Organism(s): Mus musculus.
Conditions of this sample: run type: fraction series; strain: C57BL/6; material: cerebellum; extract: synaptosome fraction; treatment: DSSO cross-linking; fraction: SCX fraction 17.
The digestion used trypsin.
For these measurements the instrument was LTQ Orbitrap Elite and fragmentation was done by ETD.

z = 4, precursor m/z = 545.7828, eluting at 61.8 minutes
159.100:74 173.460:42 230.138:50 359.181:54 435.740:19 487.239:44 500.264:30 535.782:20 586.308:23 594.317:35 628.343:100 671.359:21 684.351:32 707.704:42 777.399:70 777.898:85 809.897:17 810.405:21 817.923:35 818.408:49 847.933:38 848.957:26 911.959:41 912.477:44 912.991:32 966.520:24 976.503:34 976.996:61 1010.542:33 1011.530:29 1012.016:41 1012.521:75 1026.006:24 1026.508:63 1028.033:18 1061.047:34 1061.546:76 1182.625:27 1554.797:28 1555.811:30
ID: LDPERDPAVTAEQVRQEAR - secure
PTMs: none
Chemical formula: C90H150N30O33
Error: +1.8 ppm
Taxon: Mus musculus
Neutral mass: 2179.102 Da
Stretches of unproven order: D2-R5, D6-P7, A8-V9, Q13-R15
Identified fragments:
| m/z | ion |
|---|---|
| 159.100 | z1 |
| 230.138 | z2 |
| 359.181 | z3 |
| 435.740 | z7²⁺ |
| 487.239 | z4 |
| 500.264 | z8²⁺ |
| 535.782 | z9²⁺ |
| 586.308 | z10²⁺ |
| 628.343 | c5 |
| 671.359 | z12²⁺ |
| 684.351 | z18³⁺ |
| 777.399 | z14²⁺ |
| 777.898 | z14²⁺ M+1 |
| 847.933 | c15²⁺ |
| 911.959 | c16²⁺ |
| 976.503 | c17²⁺ |
| 976.996 | c17²⁺ M+1 |
| 1010.542 | c9 |
| 1012.016 | c18²⁺ |
| 1012.521 | c18²⁺ M+1 |
| 1026.006 | z18²⁺ |
| 1182.625 | c11 |
| 1554.797 | z14+H |
| 1555.811 | z14+H M+1 |